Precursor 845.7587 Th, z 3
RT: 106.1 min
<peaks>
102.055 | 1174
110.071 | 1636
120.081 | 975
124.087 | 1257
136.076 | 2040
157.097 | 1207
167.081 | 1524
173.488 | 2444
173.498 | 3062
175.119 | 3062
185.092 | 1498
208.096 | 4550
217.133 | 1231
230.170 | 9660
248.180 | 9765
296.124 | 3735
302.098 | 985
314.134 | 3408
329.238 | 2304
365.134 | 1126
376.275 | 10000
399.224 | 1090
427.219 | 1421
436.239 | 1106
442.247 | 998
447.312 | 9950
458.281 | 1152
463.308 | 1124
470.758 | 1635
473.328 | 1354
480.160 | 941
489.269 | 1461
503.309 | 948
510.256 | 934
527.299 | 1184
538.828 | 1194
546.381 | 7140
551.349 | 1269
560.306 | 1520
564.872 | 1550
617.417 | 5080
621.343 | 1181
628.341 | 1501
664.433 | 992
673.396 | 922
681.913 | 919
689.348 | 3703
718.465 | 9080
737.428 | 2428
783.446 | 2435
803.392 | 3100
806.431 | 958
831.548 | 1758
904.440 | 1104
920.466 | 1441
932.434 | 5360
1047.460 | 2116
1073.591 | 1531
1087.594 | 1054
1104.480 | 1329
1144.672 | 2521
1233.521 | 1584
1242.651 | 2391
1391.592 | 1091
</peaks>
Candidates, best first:
  [+229.1629]-VC[+57.0215]AENEN[+0.9840]GEGTPSEITAVAK[+229.1629]	99%
Modified residues: a TMT 6/10/11-plex tag on the N-terminus, carbamidomethylation on C2, deamidation on N7 and a TMT 6/10/11-plex tag on K20; Chemical formula: C100[13C]8H177N25[15N]2O40S; Calculated mass: 2534.2576 Da; Explained intensity: 59%; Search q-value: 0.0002; Precursor neutral mass: 2534.254 Da
Fragment annotation:
Imm-E 102.055
internal-PS-CO 157.097
internal-PS-H2O 167.081
internal-PS 185.092
cleaved tag 230.170
internal-PSE-H2O 296.124
internal-EN[+0.9840]G 302.098
internal-PSE 314.134
b1 329.238
y1 376.275
internal-PSEI 427.219
y2 447.312
b2 489.269
y3 546.381
b3 560.306
y4 617.417
b4 689.348
y5 718.465
b5 803.392
y6 831.548
a6 904.440
b6 932.434
b7 1047.460
b8 1104.480
y9 1144.672
b9 1233.521
b11 1391.592

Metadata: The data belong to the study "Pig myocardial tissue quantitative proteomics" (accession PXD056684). Derived from Sus scrofa domesticus. Experimental condition: strain: Large White; material: myocardial tissue. Protease: trypsin. Fragmentation by HCD; spectra measured on Orbitrap Fusion.